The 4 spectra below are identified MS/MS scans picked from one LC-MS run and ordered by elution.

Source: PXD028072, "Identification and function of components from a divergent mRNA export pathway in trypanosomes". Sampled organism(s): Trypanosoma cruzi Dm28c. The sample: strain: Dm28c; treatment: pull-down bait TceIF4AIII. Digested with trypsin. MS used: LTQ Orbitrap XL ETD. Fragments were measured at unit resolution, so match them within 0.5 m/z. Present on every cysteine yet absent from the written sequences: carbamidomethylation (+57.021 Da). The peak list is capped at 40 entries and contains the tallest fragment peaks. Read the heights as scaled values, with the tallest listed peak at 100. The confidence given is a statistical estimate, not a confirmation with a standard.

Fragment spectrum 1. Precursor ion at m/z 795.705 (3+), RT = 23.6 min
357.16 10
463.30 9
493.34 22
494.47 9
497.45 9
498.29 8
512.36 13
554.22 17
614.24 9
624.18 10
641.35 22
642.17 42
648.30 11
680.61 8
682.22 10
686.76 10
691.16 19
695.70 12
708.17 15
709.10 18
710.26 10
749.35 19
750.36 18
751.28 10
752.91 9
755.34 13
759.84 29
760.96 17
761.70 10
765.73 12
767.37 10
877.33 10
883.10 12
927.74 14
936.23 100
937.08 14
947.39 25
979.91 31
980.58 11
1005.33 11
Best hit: NGGQASPQQQQQQQQQQGGFGR (0.90)
Chemical formula: C95H149N37O36 | Calculated monoisotopic mass: 2384.0966 Da | Bond coverage: 10 of 21 | Source protein: RESC1/2 CYTH-like domain-containing protein (TCDM_02546, V5BVS4) | Taxon: Trypanosoma cruzi
What each peak is: y5 493.34 | y7 749.35 | y8 877.33 | y9 1005.33 | y12^2 695.70 | y13^2 759.84 | y16^2 936.23 | y17^2 979.91 | b4 357.16 | b13^2 691.16 | b16^2 883.10 | y5 iso1 494.47

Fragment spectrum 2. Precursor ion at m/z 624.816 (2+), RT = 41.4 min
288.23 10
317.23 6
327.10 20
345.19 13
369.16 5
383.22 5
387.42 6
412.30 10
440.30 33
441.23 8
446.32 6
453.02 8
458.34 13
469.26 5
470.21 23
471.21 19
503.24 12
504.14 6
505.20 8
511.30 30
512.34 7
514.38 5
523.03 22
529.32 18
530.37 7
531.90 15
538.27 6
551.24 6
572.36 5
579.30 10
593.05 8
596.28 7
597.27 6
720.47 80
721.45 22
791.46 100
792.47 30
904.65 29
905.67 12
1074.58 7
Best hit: DAGTIAGM[+15.9949]EVLR (0.99)
Chemical formula: C51H89N15O19S | Calculated monoisotopic mass: 1247.6180 Da | Bond coverage: 8 of 11
What each peak is: y2 288.23 | y3 387.42 | y6 720.47 | y7 791.46 | y8 904.65 | y8^2 453.02 | y9^2 503.24 | y10^2 531.90 | b4 345.19 | b5 458.34 | b6 529.32 | b11 1074.58 | y10-18^2 523.03 | b4-18 327.10 | b5-18 440.30 | b6-18 511.30 | a4 317.23 | b5-18 iso1 441.23 | b6-18 iso1 512.34 | b6 iso1 530.37 | y6 iso1 721.45 | y7 iso1 792.47 | y8 iso1 905.67

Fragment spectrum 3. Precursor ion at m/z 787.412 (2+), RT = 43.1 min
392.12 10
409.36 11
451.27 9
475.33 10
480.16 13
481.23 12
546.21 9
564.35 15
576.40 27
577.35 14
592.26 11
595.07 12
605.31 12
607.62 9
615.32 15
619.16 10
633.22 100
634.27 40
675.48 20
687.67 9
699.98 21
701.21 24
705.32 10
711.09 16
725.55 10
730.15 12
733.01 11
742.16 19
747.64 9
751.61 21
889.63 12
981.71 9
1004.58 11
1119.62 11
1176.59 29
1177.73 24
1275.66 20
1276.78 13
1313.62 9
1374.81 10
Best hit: AQVVGDDLTVTNVSR (0.99)
Chemical formula: C65H112N20O25 | Calculated monoisotopic mass: 1572.8107 Da | Bond coverage: 9 of 14 | Source protein: phosphopyruvate hydratase (TCDM_04067, V5BRU1) | Taxon: Trypanosoma cruzi
What each peak is: y4 475.33 | y5 576.40 | y6 675.48 | y8 889.63 | y9 1004.58 | y10 1119.62 | y11 1176.59 | y12 1275.66 | y13 1374.81 | y11 iso1 1177.73 | y12 iso1 1276.78

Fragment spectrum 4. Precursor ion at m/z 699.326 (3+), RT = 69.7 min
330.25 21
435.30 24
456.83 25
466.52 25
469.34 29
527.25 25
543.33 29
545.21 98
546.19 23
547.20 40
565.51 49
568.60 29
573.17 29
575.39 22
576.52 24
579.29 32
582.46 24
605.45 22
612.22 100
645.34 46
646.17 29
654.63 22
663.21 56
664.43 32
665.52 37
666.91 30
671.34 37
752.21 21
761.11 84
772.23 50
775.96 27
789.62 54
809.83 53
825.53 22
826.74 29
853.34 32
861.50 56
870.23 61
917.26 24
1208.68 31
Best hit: SGAAASMPGMMDTVLNLGMNK (0.90)
Chemical formula: C85H146N24O29S4 | Calculated monoisotopic mass: 2094.9570 Da | Bond coverage: 7 of 20 | Source protein: pyruvate, phosphate dikinase (TCDM_00696, V5BBD4) | Taxon: Trypanosoma cruzi
What each peak is: y7 789.62 | y14^2 761.11 | y15^2 826.74 | y16^2 870.23 | b7 576.52 | b10 861.50 | b13 1208.68 | b14^2 654.63 | b18^2 853.34 | y14-18^2 752.21 | b14-18^2 or a8 645.34